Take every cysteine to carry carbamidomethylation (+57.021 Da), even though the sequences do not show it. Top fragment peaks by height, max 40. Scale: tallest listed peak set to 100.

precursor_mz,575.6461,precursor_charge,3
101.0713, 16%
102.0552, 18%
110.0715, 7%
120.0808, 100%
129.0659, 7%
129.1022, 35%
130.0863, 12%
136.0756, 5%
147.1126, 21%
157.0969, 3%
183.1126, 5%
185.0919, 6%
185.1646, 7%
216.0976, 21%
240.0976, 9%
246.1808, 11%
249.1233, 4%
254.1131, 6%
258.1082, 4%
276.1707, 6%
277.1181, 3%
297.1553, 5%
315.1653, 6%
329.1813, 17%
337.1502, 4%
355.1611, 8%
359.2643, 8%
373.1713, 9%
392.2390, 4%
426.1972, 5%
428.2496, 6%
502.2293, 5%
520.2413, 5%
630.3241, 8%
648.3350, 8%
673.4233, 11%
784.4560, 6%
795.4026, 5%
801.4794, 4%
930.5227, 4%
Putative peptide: KFPSSTFEQVSQLVK
Match confidence: near certain
Lower-ranked matches: none
Mods: none
Elemental formula: C79H125N19O24
Precursor error: +1.1 ppm
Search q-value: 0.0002
Taxon: Rattus norvegicus
Neutral mass: 1723.916 Da
Fragment annotation: {"immonium Q": 101.0713, "immonium E": 102.0552, "immonium F": 120.0808, "y(1)-H2O": 129.1022, "y(1)-NH3": 130.0863, "y(1)": 147.1126, "internal-PS-CO": 157.0969, "internal-PS": 185.0919, "internal-SQ": 216.0976, "internal-EQ-H2O": 240.0976, "y(2)": 246.1808, "internal-TF": 249.1233, "internal-EQ": 258.1082, "b(2)": 276.1707, "internal-FE": 277.1181, "internal-QVS-H2O": 297.1553, "internal-QVS": 315.1653, "internal-SQL": 329.1813, "y(3)": 359.2643, "internal-PSST": 373.1713, "y(7)-H2O++": 392.2390, "internal-VSQL": 428.2496, "internal-PSSTF": 520.2413, "b(6)-H2O": 630.3241, "b(6)": 648.3350, "y(6)": 673.4233, "y(7)-NH3": 784.4560, "b(7)": 795.4026, "y(7)": 801.4794, "y(8)": 930.5227}

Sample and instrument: The origin of the sample is Rattus norvegicus. Recorded for this sample: method: nanoLC-MS/MS, data-dependent acquisition, label-free. The peptides result from digestion with trypsin.